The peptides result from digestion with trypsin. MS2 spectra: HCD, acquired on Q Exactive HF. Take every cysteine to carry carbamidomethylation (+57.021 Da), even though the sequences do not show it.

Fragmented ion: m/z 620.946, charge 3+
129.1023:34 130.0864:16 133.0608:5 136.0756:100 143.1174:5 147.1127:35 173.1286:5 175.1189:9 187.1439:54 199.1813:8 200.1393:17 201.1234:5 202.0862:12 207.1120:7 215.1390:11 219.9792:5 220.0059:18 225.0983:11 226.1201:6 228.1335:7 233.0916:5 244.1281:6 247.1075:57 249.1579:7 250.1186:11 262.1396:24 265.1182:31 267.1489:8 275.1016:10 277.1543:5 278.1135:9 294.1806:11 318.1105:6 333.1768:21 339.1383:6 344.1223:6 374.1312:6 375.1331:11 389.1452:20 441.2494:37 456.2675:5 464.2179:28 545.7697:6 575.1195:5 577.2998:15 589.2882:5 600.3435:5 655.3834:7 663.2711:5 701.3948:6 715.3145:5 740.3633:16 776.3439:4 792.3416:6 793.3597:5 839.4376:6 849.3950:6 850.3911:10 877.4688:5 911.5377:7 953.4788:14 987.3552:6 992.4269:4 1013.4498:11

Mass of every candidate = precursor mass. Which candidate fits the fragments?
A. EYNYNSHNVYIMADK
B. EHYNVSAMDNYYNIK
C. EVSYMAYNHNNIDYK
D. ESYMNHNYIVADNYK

Option: A; peptide: EYNYNSHNVYIMADK. b and y ions matched: 10 for A, 1 for B, 2 for C and 2 for D.

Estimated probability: 99%
Marked peaks:
m/z 129.1023: y1-H2O
m/z 130.0864: y1-NH3
m/z 136.0756: Y immonium
m/z 147.1127: y1
m/z 225.0983: internal-SH
m/z 244.1281: y2-H2O
m/z 249.1579: internal-YI-CO
m/z 250.1186: internal-YN-CO
m/z 262.1396: y2
m/z 265.1182: a2
m/z 275.1016: b2-H2O
m/z 277.1543: internal-YI
m/z 278.1135: internal-YN
m/z 318.1105: internal-MAD
m/z 333.1768: y3
m/z 339.1383: internal-NSH
m/z 389.1452: b3-H2O
m/z 464.2179: y4
m/z 545.7697: y9 2+
m/z 577.2998: y5
m/z 589.2882: y10 2+
m/z 740.3633: y6
m/z 776.3439: y13-NH3 2+
m/z 839.4376: y7
m/z 953.4788: y8